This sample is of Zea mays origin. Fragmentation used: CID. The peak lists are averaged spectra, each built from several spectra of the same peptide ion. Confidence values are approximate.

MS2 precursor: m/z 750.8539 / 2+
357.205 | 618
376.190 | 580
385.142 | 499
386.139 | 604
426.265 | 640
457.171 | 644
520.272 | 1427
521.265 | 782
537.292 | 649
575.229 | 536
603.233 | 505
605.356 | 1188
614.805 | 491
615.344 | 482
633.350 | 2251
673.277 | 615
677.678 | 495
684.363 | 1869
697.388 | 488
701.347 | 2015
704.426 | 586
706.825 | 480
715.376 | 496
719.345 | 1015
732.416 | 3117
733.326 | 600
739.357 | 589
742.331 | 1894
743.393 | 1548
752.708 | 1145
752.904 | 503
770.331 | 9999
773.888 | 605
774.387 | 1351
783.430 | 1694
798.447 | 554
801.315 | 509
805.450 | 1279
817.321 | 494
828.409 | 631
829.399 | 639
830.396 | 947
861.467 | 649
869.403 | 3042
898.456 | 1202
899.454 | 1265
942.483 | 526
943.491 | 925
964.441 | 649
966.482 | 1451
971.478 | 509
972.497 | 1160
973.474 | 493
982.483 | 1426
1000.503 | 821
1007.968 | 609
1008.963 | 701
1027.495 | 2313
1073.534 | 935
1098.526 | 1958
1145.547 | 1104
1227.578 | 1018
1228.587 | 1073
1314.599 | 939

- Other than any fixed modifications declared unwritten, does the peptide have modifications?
  Modifications to report: none.

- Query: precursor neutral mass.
  Using (m/z − 1.00728) × 2, the mass is 1499.693 Da.

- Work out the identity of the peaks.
  y5 = 537.292, y6 +F = 684.363, y7 +V = 783.430, y8 +D = 898.456, y9 +E = 1027.495, y10 +A = 1098.526, y11 +E = 1227.578, y12 +S = 1314.599, b5 = 603.233, b7 +DV = 817.321, y4-NH3 = 357.205, y5-NH3 = 520.272, b3-H2O = 385.142, p-NH3++ = 742.331, y8 iso1 = 899.454, y11 iso1 = 1228.587

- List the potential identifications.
  WSEAEDVFYAGVK
Probability: 0.99

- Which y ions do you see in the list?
  y5, y6, y7, y8, y9, y10, y11 and y12.

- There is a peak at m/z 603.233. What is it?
  The signal at m/z 603.233 is annotated b5: the first 5 residues (WSEAE), charge 1+.

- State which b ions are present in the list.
  b5 and b7.